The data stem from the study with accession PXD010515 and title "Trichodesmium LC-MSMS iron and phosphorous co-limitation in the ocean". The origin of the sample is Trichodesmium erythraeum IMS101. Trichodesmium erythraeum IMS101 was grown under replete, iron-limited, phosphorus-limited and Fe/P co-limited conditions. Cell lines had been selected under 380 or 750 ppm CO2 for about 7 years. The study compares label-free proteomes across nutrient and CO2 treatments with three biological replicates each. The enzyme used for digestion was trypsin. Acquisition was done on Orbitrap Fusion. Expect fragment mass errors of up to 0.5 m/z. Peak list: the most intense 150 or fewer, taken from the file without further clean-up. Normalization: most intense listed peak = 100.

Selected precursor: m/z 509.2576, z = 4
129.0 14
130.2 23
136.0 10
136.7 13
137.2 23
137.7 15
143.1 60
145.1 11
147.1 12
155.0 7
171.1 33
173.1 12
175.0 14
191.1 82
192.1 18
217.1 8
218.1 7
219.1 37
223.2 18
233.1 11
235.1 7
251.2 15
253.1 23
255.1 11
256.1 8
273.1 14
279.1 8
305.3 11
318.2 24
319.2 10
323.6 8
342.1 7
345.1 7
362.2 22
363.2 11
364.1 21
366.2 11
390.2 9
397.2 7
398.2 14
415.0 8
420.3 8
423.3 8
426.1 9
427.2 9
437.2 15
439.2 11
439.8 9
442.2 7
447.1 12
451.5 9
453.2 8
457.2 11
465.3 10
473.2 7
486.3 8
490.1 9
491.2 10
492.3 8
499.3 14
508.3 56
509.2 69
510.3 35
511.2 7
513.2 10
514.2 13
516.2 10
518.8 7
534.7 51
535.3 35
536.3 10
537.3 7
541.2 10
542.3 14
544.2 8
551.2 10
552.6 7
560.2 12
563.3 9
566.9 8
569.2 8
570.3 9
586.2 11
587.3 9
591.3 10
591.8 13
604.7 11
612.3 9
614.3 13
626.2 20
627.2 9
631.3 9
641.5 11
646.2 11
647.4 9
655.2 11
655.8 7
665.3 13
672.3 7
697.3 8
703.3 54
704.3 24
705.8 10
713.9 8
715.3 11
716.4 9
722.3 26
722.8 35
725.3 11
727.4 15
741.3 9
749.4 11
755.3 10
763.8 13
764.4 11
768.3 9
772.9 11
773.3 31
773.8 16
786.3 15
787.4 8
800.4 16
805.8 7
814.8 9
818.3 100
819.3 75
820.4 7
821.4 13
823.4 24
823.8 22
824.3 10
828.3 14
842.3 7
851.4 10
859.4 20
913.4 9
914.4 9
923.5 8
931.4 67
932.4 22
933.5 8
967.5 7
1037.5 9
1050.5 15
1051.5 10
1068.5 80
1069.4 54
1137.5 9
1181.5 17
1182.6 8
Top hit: VAFATTDFIHIDGHFGSAK
Confidence: 99%
Competing matches: -
Modifications: none; Calculated monoisotopic mass: 2033.0007 Da; Share of listed intensity explained: 31%; Source protein: NifX (nifX, Q9KJL6); Position in protein: 3-21; Organism: Trichodesmium erythraeum
What each peak is: 129.0: y1-H2O, 143.1: a2, 147.1: y1, 171.1: b2, 318.2: b3, 323.6: y6^2, 345.1: y4-NH3, 362.2: y4, 491.2: y5-H2O, 534.7: y10^2, 591.3: b6 or y11^2, 646.2: y6, 655.8: y12-H2O^2, 703.3: y7, 704.3: y7 13C, 722.8: y13^2, 773.3: y14^2, 818.3: y8, 823.4: y15^2, 923.5: y17-H2O^2, 931.4: y9, 1068.5: y10, 1069.4: y10 13C, 1181.5: y11, 1182.6: y11 13C